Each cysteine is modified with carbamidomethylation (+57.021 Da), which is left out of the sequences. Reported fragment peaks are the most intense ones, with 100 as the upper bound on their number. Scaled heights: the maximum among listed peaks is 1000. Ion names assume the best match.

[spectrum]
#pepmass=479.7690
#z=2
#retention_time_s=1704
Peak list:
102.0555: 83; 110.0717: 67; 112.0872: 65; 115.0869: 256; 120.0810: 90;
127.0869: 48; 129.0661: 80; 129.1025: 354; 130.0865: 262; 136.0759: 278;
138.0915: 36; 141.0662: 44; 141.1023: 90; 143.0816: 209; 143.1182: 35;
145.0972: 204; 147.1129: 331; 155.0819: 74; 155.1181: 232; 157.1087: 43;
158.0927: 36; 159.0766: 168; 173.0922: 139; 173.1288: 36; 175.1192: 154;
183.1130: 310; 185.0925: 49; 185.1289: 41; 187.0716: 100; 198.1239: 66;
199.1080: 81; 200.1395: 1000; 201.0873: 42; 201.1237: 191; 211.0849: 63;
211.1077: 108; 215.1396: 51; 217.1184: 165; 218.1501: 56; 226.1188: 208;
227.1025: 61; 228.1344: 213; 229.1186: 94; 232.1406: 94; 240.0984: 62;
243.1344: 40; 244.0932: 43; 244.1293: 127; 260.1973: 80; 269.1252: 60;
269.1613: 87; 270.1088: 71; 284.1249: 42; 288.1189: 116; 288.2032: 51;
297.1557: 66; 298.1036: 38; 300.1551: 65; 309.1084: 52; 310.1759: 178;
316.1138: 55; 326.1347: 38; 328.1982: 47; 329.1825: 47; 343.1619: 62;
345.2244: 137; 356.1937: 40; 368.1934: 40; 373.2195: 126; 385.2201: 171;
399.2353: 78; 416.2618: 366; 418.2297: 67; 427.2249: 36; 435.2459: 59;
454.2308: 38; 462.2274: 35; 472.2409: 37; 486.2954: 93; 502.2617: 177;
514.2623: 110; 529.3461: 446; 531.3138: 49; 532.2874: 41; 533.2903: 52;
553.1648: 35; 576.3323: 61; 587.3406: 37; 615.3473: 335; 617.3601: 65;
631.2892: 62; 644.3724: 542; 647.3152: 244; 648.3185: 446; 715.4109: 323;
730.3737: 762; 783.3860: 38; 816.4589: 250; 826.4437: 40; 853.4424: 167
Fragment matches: 175.1192 -> y1 +R | 232.1406 -> y2 +G | 345.2244 -> y3 +L | 416.2618 -> y4 +A | 529.3461 -> y5 +L | 644.3724 -> y6 +D | 715.4109 -> y7 +A | 816.4589 -> y8 +T | 143.0816 -> b2 +AA | 244.1293 -> b3 +T | 157.1087 -> y1-H2O | 158.0927 -> y1-NH3 | 328.1982 -> y3-NH3 | 399.2353 -> y4-NH3 | 435.2459 -> y9-H2O²⁺ | 226.1188 -> b3-H2O | 297.1557 -> b4-H2O | 115.0869 -> a2 | 270.1088 -> int. TAD-H2O | 288.1189 -> int. TAD | 300.1551 -> int. ADL | 112.0872 -> imm. R-NH3
Match: AATADLALGR
Est. probability: 0.99
Mods: none
Precursor mass error: -0.9 ppm
Matched intensity: 28%
From protein: Laminin subunit beta-2 (LAMB2, P55268)
Precursor neutral mass: 957.523 Da
Termini: one end was not made by the enzyme
Order not fixed by the main ion series: none

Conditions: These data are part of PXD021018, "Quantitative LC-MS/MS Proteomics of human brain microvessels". In terms of species, the sample is from Homo sapiens. Sample details: material: brain microvessels; extract: tryptic peptides (FASP). Digestion: trypsin. For these measurements the instrument was Q Exactive HF and fragmentation was done by HCD.